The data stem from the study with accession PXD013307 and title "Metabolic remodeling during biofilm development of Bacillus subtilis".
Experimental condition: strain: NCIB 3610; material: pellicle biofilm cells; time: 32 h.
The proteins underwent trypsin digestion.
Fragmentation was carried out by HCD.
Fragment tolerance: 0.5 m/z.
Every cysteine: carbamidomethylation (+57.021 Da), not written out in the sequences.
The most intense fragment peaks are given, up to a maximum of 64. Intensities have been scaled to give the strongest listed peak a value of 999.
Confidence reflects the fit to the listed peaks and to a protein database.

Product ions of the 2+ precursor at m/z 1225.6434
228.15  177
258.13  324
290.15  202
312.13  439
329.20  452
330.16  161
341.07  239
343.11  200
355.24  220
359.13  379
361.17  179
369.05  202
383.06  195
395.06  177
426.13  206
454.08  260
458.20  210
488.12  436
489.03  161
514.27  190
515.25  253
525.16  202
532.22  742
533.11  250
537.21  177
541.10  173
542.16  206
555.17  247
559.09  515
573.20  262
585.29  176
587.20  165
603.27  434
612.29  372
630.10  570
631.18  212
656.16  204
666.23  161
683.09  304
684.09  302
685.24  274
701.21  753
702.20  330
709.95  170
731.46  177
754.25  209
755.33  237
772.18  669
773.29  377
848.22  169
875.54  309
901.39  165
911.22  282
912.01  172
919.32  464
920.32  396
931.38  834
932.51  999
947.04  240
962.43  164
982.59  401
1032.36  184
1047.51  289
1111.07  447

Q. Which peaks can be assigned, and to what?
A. 532.22 is y_4; 603.27 is y_5; 731.46 is y_6; 931.38 is y_8; 709.95 is y_12^2; 875.54 is y_15^2; 359.13 is b_3; 488.12 is b_4; 559.09 is b_5; 630.10 is b_6; 701.21 is b_7; 772.18 is b_8; 919.32 is b_9; 1032.36 is b_10; 514.27 is y_4-18; 515.25 is y_4-17; 585.29 is y_5-18; 341.07 is b_3-18; 541.10 is b_5-18; 542.16 is b_5-17; 754.25 is b_8-18; 755.33 is b_8-17; 901.39 is b_9-18; 489.03 is b_4+i; 533.11 is y_4+i; 631.18 is b_6+i; 702.20 is b_7+i; 773.29 is b_8+i

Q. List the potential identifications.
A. TEQEAAAAFIKPFDLSQAPLFR (99%)